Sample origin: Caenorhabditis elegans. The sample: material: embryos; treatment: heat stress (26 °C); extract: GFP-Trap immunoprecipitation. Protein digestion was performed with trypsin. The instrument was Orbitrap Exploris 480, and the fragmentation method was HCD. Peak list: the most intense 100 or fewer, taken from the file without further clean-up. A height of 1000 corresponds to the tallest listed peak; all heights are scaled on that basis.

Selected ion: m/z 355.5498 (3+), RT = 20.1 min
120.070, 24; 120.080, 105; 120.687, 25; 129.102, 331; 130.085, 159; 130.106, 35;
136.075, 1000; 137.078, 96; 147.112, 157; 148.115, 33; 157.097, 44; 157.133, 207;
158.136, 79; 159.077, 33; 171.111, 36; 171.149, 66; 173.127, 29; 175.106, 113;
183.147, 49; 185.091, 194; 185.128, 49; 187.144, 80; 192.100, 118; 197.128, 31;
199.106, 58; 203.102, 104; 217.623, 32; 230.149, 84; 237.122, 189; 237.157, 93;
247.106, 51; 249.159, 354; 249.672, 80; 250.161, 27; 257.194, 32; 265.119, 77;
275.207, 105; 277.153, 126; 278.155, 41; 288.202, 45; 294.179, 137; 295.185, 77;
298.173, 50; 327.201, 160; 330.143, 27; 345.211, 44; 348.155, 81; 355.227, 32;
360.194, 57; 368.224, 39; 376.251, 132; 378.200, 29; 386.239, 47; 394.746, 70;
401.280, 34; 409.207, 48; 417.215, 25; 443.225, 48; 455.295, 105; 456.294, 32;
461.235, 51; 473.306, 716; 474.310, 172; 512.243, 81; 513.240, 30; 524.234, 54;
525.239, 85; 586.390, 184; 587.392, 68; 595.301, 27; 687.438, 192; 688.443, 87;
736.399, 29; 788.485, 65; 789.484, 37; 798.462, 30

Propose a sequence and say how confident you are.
{"LYTTLPTKK": "firm"}

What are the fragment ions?
y1 147.112
y2 275.207
y3 376.251
y4 473.306
y4^2 237.157
y5 586.390
y6 687.438
y7 788.485
y7^2 394.746
b2 277.153
b3 378.200
y1-H2O 129.102
y1-NH3 130.085
y2-H2O 257.194
y4-H2O 455.295
b3-H2O 360.194
b4-H2O 461.235
a2 249.159
internal-PT-CO 171.111
internal-TT-CO 175.106
internal-TT-H2O 185.091
internal-PT 199.106
internal-TT 203.102
internal-TK 230.149
internal-YT-CO 237.122
internal-YT-H2O 247.106
internal-YT 265.119
internal-PTK 327.201
imm. Y 136.075
y1-H2O isotope 130.106
imm. Y isotope 137.078
y1 isotope 148.115
a2 isotope 250.161
b2 isotope 278.155
y4 isotope 474.310
y5 isotope 587.392
y6 isotope 688.443
y7 isotope 789.484

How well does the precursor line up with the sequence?
Since the calculated m/z is 355.5499, the error works out to -0.2 ppm.